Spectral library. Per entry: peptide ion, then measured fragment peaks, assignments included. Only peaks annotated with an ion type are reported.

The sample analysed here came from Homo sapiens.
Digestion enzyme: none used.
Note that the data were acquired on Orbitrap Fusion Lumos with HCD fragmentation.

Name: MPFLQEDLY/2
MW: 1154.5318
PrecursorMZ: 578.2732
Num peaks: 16
120.081 57 imm(F)
136.076 63 imm(Y)
182.081 100 y1
295.165 12 y2
358.212 11 int. PFL
376.168 21 b3
461.257 5 a4
486.217 6 int. LQED
486.271 13 int. PFLQ
489.253 17 b4
617.309 20 b5
730.343 20 int. PFLQED
746.355 12 b6
861.379 63 b7
946.472 10 a8
974.461 8 b8
Reliability: 99%

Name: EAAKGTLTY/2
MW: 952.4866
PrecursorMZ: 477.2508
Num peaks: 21
136.076 47 imm(Y)
173.092 11 a2
182.081 100 y1
183.076 4 b2-18
200.139 6 int. AK
201.087 4 b2
215.139 4 int. TL
265.118 8 y2-18
283.129 42 y2
373.207 7 int. GTLT
377.708 10 b8-18^2+
400.256 8 int. KGTL
439.231 6 b5-18
540.278 21 b6-18
558.289 5 b6
653.363 28 b7-18
671.373 13 b7
682.380 4 y6
753.414 10 y7
754.408 12 b8-18
772.422 8 b8
Reliability: 99%

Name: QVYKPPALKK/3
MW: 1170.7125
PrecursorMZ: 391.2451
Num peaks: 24
129.102 100 y1-18
130.086 20 y1-17
136.076 47 imm(Y)
147.113 25 y1
200.139 10 a2
210.124 14 b2-18
228.134 3 b2
275.207 8 y2
278.694 4 y5^2+
282.181 6 int. PAL
299.671 13 b5-18^2+
327.221 14 y6^2+
373.188 8 b3-18
379.234 7 int. PPAL
385.241 8 precursor-18^3+
388.291 6 y3
410.276 5 int. PALK
459.328 10 y4
501.283 22 b4-18
507.330 11 int. PPALK
513.310 6 b9^2+
556.382 28 y5
599.319 12 b5-17
653.435 45 y6
Reliability: 99%

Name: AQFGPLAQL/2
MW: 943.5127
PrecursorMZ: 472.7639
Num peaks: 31
120.081 27 imm(F)
132.102 55 y1
155.081 11 int. GP
172.108 6 a2
183.076 45 b2-17
183.149 15 int. PL-28
200.103 100 b2
211.144 11 int. PL
242.150 50 y2-18
243.134 57 y2-17
260.160 19 y2
268.165 25 int. GPL
276.134 7 int. QF
282.182 12 int. PLA
302.149 17 int. FGP
314.171 18 y3-17
331.198 10 y3
339.203 20 int. GPLA
347.171 10 b3
387.166 12 b4-17
404.193 20 b4
410.240 18 int. PLAQ
415.234 19 int. FGPL
501.245 19 b5
541.335 11 y5
586.336 20 a6
596.321 9 b6-18
597.303 34 b6-17
614.329 71 b6
657.373 5 a7
685.368 18 b7
Reliability: 99%